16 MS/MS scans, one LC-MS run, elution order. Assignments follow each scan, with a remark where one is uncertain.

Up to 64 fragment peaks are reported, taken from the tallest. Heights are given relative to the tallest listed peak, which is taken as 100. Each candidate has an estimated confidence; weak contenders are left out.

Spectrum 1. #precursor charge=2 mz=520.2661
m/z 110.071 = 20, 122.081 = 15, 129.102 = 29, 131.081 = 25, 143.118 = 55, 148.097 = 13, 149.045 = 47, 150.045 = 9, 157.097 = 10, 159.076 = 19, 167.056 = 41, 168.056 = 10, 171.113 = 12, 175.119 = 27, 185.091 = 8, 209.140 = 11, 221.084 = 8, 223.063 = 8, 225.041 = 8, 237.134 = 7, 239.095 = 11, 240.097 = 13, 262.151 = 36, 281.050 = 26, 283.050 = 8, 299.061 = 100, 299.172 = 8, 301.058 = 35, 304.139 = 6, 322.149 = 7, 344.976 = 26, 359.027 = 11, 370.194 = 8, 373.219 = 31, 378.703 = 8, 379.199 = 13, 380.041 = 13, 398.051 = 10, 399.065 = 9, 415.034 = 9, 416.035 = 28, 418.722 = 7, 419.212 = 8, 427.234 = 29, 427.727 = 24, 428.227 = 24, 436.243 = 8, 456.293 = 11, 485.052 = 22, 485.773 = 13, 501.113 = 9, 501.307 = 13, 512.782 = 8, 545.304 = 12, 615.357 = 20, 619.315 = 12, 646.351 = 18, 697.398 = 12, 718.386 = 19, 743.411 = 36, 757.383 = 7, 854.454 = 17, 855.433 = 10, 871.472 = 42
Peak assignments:
  262.15 y2
  175.12 y1
  428.23 y7^2
  110.07 Imm-H
  718.39 y6
  619.32 y5
  855.43 y7
  157.10 a2
  185.09 b2
  419.21 y7-H2O^2
  322.15 b3
  304.14 b3-H2O
Hits: {"SPHVNKDSR": "70%"}

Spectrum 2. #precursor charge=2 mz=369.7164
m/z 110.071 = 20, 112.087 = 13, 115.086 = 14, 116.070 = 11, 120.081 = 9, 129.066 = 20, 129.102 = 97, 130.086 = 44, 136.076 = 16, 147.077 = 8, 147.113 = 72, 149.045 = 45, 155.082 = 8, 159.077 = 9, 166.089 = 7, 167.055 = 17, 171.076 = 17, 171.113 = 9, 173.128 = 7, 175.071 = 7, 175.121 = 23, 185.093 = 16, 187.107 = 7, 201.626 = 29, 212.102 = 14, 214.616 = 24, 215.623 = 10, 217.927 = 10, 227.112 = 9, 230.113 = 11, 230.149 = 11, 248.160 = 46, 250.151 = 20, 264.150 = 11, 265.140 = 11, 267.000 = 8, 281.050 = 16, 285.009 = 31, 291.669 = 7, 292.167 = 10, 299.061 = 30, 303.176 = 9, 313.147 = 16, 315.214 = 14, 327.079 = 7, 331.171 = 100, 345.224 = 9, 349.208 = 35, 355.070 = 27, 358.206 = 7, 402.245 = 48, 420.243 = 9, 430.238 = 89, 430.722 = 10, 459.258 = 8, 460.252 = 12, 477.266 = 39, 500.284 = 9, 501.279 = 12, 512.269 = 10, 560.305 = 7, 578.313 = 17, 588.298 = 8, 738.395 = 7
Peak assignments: none made
Hits: no reliable match

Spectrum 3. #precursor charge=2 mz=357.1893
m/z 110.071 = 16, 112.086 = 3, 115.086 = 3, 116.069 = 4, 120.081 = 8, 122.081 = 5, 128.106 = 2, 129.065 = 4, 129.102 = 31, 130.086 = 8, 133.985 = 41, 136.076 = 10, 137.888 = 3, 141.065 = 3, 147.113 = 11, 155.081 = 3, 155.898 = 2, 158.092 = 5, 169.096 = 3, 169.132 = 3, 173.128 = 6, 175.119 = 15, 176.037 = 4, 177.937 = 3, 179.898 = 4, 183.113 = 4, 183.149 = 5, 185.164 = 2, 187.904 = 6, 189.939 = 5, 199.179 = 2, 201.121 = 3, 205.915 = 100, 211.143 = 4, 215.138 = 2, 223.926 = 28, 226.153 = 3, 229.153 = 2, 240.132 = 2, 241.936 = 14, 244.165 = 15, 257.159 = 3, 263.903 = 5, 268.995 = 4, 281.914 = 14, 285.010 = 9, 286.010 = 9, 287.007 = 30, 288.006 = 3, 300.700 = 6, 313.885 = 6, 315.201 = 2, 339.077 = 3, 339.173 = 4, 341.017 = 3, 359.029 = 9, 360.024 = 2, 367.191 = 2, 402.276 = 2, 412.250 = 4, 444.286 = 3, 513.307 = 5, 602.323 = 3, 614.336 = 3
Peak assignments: none made
Hits: unassigned

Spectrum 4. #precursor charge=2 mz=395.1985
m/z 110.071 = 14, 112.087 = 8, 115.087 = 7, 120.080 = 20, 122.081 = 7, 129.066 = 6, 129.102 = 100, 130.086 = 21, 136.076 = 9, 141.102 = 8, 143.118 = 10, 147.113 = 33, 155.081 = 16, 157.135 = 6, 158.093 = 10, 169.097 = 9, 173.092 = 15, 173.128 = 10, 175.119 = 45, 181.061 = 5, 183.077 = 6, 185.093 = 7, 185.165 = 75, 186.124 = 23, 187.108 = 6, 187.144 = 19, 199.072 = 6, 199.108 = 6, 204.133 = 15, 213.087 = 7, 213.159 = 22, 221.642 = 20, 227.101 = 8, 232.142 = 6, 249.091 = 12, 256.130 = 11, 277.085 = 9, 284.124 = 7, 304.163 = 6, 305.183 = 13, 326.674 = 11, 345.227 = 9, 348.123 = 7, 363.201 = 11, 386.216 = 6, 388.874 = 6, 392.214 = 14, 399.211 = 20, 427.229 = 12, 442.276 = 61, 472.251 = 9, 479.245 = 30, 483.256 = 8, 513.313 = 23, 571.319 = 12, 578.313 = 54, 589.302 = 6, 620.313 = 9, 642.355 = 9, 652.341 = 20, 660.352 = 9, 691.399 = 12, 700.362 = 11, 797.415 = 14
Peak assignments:
  442.28 y4
  175.12 y1
  513.31 y5
  221.64 y4^2
  249.09 a2
  363.20 p-CH4SO^2
  158.09 y1-NH3
  277.09 b2
  642.36 y6
  345.23 y3
  112.09 Imm-R-NH3
  284.12 b3-CH4SO
  348.12 b3
  213.09 b2-CH4SO
Hits: {"M(+15.99)EAPAVR": "75%"}

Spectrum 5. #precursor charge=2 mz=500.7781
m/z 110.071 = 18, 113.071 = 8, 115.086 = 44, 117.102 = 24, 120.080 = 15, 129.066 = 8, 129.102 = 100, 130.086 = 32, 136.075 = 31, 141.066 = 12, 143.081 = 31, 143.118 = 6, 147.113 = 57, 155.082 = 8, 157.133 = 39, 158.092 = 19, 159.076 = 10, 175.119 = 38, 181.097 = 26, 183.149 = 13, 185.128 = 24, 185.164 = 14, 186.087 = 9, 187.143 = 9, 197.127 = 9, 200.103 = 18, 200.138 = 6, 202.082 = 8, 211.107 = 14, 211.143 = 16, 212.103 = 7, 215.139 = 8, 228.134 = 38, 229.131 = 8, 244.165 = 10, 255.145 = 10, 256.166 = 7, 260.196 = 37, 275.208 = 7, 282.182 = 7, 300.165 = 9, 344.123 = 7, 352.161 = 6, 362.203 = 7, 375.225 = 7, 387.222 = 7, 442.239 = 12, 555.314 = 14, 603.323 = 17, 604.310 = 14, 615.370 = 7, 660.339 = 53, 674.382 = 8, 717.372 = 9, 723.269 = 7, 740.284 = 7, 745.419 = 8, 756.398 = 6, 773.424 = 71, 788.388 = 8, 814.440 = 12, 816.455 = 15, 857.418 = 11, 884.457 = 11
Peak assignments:
  773.42 y7
  660.34 y6
  228.13 b2
  175.12 y1
  158.09 y1-NH3
  603.32 y5
  211.11 b2-NH3
  442.24 y8-H2O^2
  884.46 y8-NH3
  387.22 y7^2
  756.40 y7-NH3
  200.14 a2
Hits: {"VQIGSNNIR": "75%"}

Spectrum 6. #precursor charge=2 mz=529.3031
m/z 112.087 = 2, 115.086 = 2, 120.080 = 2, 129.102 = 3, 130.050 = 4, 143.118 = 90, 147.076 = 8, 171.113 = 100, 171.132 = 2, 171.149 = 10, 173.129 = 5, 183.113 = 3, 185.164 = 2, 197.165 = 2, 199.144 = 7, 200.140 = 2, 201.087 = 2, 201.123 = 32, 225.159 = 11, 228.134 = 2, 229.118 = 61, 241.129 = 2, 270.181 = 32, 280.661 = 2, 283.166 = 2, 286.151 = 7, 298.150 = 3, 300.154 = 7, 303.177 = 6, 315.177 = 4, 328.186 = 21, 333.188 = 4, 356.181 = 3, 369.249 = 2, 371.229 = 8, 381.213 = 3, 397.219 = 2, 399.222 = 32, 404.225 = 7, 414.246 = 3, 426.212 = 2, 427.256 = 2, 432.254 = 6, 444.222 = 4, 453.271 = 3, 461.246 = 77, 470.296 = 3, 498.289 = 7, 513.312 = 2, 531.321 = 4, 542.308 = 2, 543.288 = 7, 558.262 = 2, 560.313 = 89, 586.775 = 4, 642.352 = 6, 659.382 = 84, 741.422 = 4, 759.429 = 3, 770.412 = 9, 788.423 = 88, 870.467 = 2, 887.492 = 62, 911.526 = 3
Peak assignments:
  171.11 b2
  143.12 a2
  560.31 y5
  788.42 y7
  659.38 y6
  461.25 y4
  887.49 y8
  229.12 int(VE)
  270.18 b3
  399.22 b4
  201.12 int(VE-CO)
  328.19 int(VVE)
  171.15 int(VV-CO)
  770.41 y7-H2O
  147.08 y1
  371.23 a4
  543.29 y5-NH3
  404.23 y3
  199.14 int(VV)
  498.29 b5
  286.15 y2-NH3
  642.35 y6-NH3
  303.18 y2
  444.22 y4-NH3
  130.05 y1-NH3
  315.18 int(GTR)
  381.21 b4-H2O
  414.25 int(VGTR)
  470.30 a5
  911.53 b9
  870.47 y8-NH3
  542.31 y5-H2O
  427.26 int(VVEV)
  112.09 Imm-R-NH3
  280.66 y5^2
Hits: {"AVVEVVGTRQ": "99%"}
Bond coverage: 8 of 9

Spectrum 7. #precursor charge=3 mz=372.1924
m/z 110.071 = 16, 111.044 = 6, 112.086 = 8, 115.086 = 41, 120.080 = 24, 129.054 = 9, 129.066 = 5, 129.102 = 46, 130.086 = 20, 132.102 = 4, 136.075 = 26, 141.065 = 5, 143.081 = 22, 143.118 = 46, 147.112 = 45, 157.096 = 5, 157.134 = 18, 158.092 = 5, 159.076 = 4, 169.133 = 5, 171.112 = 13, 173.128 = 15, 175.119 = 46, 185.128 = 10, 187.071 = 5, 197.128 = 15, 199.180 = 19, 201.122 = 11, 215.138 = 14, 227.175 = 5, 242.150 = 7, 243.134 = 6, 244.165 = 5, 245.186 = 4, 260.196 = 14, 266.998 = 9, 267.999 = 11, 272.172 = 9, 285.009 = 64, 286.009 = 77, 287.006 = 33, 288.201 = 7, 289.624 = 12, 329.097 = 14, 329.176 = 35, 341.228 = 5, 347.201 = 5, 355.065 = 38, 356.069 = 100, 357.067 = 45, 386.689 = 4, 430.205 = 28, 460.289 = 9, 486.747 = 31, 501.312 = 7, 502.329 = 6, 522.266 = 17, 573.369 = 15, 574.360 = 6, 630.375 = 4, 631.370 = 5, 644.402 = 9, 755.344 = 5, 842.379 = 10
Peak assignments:
  175.12 y1
  115.09 a2
  329.18 y4^2
  486.75 y7^2
  430.21 y6^2
  136.08 Imm-Y
  143.08 b2
  522.27 y8^2
  842.38 y6-NH3
  112.09 Imm-R-NH3
  158.09 y1-NH3
  755.34 y5-NH3
  386.69 y5^2
Hits: {"AALSDYYRR": "98%"}
Bond coverage: 6 of 8

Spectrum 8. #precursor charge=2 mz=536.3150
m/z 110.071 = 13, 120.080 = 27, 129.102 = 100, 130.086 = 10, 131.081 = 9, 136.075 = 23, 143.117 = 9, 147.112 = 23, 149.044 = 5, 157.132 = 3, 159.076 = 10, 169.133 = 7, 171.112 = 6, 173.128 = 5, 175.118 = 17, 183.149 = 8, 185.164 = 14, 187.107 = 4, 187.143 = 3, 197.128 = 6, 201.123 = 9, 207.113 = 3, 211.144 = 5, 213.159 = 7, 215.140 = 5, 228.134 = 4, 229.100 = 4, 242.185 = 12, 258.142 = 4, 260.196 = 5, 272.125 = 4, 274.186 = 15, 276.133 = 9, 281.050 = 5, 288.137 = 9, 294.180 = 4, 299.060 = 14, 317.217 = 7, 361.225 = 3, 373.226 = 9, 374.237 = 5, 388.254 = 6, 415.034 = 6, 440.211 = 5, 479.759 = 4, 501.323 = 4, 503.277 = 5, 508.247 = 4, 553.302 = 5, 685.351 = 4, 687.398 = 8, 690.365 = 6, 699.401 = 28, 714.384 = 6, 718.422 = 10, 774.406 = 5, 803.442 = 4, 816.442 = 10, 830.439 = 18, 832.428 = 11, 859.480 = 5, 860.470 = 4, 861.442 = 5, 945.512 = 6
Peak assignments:
  129.10 y1-H2O
  699.40 y6
  147.11 y1
  830.44 y7
  242.19 b2
  130.09 y1-NH3
  373.23 b3
  503.28 y4
  374.24 y3
  260.20 y2
Hits: {"LKMPVENLK": "90%"}
Bond coverage: 6 of 8

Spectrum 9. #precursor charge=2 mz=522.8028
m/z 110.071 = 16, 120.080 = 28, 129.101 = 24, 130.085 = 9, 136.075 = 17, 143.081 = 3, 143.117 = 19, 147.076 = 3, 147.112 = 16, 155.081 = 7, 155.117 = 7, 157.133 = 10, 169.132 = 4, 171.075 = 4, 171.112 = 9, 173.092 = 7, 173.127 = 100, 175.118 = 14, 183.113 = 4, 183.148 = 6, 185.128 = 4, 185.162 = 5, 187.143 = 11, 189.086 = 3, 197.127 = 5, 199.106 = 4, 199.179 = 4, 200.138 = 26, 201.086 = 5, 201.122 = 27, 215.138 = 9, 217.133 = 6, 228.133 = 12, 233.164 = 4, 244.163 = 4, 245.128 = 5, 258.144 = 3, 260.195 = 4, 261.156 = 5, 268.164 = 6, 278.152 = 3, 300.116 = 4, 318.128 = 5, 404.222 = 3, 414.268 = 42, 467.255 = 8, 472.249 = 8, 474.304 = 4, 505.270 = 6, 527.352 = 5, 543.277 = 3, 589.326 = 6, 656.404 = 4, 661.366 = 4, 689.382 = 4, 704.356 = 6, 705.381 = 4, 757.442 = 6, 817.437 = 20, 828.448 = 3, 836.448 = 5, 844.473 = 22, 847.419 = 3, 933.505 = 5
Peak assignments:
  173.13 a2
  414.27 y4
  201.12 b2
  129.10 y1-H2O
  844.47 y8
  147.11 y1
  130.09 y1-NH3
  757.44 y7
  268.16 int(IPG)
  527.35 y5
  318.13 int(STE)
  183.11 b2-H2O
  260.20 y2
  300.12 int(STE-H2O)
Hits: {"SLSTEIPGIK": "95%"}
Bond coverage: 6 of 9

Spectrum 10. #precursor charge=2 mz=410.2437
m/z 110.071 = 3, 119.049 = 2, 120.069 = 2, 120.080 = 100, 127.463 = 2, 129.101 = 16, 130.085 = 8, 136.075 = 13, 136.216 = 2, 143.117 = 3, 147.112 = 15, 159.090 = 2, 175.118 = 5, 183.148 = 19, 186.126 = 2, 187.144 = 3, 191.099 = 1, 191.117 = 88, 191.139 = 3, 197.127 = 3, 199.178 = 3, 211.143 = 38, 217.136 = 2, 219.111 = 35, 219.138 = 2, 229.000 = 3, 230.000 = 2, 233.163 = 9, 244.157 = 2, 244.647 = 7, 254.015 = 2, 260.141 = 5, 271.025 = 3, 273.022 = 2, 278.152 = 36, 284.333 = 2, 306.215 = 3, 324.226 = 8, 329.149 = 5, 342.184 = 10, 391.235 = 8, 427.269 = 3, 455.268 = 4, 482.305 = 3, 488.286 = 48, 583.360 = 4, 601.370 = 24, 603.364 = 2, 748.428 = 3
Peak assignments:
  120.08 Imm-F
  191.12 a2
  488.29 y4
  211.14 int(LP)
  278.15 y2
  219.11 b2
  601.37 y5
  183.15 int(LP-CO)
  129.10 y1-H2O
  147.11 y1
  342.18 int(PLM)
  391.24 y3
  324.23 int(LPL)
  130.09 y1-NH3
  244.65 y4^2
  260.14 y2-H2O
  455.27 int(LPLM)
Hits: {"AFLPLMK": "95%"}
Bond coverage: 5 of 6

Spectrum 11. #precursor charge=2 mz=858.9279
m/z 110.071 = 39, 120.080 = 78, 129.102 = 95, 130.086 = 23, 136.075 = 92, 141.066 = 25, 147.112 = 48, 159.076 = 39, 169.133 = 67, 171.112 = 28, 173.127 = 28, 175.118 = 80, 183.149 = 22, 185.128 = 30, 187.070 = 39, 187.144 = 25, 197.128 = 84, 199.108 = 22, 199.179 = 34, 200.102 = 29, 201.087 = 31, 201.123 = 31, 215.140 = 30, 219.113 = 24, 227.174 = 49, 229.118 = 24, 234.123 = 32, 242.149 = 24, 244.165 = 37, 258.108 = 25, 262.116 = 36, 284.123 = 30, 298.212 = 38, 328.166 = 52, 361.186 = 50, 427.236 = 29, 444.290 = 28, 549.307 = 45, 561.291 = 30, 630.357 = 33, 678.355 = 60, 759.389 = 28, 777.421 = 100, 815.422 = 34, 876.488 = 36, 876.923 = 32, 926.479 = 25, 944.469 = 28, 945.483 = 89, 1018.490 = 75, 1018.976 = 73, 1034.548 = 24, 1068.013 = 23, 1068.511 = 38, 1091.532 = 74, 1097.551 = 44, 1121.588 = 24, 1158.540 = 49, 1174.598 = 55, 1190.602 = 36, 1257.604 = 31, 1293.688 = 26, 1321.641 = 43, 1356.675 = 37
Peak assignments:
  136.08 Imm-Y
  175.12 y1
  120.08 Imm-F
  361.19 b3
  1158.54 y10
  1356.68 y12
  262.12 b2
  234.12 a2
  1257.60 y11
Hits: {"NFVVVSDVYPTYSAR": "60%"}

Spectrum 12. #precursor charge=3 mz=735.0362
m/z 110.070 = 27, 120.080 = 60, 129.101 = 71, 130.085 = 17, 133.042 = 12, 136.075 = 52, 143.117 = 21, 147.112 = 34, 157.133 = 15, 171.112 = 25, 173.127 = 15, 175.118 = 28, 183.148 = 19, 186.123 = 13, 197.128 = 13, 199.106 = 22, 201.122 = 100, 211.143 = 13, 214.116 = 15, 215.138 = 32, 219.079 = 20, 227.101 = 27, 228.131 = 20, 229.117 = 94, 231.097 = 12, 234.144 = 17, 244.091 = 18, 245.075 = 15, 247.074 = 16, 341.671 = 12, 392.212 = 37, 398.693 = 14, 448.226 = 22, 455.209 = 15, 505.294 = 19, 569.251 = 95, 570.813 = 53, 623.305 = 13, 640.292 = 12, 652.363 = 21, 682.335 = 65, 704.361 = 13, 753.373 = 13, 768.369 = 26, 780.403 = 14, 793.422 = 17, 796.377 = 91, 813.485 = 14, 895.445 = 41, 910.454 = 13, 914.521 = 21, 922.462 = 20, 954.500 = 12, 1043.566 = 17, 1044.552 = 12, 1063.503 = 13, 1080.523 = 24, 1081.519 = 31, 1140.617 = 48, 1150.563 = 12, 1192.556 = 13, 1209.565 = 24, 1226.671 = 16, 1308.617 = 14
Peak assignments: none made
Hits: no peptide assigned

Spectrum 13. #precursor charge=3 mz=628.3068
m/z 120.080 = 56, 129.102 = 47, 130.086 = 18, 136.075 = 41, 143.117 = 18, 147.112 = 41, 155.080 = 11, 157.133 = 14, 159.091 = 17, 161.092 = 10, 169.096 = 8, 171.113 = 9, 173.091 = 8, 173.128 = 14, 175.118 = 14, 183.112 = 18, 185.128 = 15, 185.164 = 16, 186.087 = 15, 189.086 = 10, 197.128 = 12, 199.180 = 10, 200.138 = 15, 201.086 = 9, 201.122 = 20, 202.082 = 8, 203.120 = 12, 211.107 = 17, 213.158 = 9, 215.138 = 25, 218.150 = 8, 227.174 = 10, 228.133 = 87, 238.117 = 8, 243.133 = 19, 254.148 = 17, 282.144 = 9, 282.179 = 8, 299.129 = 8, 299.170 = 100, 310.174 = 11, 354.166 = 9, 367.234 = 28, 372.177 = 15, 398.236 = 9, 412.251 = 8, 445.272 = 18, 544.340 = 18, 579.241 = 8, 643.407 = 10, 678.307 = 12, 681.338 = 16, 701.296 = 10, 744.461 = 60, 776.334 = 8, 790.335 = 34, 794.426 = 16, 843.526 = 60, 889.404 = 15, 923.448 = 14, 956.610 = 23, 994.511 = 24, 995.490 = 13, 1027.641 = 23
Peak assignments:
  120.08 b3-H2O^2
  129.10 y1-H2O
  136.08 Imm-Y
  147.11 y1
  790.34 b8
  994.51 y8
  130.09 y1-NH3
  794.43 y6
  681.34 y5
  889.40 b9
  372.18 int(ELE)
  310.17 y2
  701.30 b7-H2O
  354.17 int(ELE-H2O)
  169.10 b2-NH3
Hits: {"KGADMESAVAELEELYK": "90%"}
Bond coverage: 6 of 16

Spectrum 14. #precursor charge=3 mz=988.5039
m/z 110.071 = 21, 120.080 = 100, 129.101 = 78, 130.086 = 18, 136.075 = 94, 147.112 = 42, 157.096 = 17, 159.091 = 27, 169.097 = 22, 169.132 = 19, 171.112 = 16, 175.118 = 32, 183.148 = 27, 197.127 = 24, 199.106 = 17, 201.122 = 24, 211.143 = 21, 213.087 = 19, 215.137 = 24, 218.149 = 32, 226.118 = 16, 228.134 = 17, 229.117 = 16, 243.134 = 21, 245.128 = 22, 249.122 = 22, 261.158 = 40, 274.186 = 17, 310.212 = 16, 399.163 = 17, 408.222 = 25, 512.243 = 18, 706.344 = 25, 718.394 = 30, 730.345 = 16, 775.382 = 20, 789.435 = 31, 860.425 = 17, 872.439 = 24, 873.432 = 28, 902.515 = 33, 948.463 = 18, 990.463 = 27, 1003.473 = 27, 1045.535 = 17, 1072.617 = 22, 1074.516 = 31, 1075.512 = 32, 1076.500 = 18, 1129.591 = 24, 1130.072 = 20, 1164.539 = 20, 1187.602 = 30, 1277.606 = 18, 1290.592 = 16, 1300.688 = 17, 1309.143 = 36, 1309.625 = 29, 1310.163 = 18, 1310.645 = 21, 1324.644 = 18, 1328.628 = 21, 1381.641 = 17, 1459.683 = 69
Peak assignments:
  120.08 Imm-F
  136.08 Imm-Y
  129.10 y1-H2O
  147.11 y1
  902.52 y9
  218.15 y2
  789.44 y8
  718.39 y7
  706.34 b7
  1129.59 y23^2
  201.12 y2-NH3
  1072.62 y11
  130.09 y1-NH3
  860.43 b9
  226.12 int(APG)
Hits: {"AAFTPFAPGANPSYGAEQNGLLASLNSVAK": "60%"}

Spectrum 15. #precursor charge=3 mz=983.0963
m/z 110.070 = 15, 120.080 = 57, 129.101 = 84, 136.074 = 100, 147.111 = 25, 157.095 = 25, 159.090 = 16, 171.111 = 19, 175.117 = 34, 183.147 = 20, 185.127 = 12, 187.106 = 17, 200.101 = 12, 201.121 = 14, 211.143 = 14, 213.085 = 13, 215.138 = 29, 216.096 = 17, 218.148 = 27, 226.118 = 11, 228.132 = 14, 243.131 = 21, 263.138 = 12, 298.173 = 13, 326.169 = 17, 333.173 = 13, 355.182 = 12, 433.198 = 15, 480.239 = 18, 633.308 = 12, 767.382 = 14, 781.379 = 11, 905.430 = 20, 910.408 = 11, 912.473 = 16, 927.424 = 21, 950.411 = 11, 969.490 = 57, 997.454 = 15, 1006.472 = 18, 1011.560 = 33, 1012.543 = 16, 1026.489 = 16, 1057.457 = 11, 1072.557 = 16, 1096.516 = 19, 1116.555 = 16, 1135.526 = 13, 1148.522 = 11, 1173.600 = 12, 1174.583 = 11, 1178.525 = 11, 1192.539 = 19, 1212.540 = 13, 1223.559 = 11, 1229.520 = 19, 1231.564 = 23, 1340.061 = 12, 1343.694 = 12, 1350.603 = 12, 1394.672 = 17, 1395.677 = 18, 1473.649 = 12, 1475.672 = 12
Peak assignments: none made
Hits: unknown

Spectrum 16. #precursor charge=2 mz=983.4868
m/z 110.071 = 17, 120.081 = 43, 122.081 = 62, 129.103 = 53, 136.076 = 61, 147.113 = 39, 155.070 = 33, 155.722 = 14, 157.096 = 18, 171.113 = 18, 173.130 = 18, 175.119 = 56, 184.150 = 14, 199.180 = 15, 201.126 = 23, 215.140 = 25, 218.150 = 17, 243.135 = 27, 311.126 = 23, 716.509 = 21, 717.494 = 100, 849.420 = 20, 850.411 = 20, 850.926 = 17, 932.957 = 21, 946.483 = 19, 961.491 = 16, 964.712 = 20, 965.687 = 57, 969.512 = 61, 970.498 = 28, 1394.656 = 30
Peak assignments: none made
Hits: unassigned

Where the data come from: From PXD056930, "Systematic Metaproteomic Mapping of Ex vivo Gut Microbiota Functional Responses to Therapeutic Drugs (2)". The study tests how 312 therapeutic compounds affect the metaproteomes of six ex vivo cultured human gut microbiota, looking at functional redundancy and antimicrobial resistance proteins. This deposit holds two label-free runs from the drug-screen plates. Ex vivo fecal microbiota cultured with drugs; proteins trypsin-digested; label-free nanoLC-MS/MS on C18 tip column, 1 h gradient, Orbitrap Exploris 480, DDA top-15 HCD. Recorded for this sample: organism: human gut metagenome; material: feces (ex vivo cultured gut microbiota). Proteolytic enzyme: trypsin. Setup: Orbitrap Exploris 480, HCD.